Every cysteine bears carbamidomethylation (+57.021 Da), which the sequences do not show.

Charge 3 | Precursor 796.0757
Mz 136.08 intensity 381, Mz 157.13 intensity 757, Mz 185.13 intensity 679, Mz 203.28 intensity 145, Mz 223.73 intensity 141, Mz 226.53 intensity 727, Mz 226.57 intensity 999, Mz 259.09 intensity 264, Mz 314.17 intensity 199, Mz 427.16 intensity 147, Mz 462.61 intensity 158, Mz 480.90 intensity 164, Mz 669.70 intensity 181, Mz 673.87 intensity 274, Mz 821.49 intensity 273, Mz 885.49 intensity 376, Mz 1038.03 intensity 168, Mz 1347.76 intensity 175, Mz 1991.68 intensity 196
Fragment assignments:
* 136.08 = imm(Y)
* 157.13 = a2
* 185.13 = b2
* 259.09 = int EE
* 314.17 = b3
* 673.87 = y12++
* 821.49 = y8-CH4SO
* 885.49 = y8
Suggested sequence: ALEEYSYLAPLHNPPNIM[+15.9949]GIK (60%); another sequence or form (40%)
Precursor neutral mass: 2385.205 Da

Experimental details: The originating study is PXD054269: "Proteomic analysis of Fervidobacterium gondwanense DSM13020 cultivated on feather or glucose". Species sampled: Fervidobacterium gondwanense DSM 13020. Experimental condition: strain: DSM 13020; genome: CP126501. The digesting enzyme was trypsin. Tandem mass spectra were obtained on Orbitrap Exploris 480.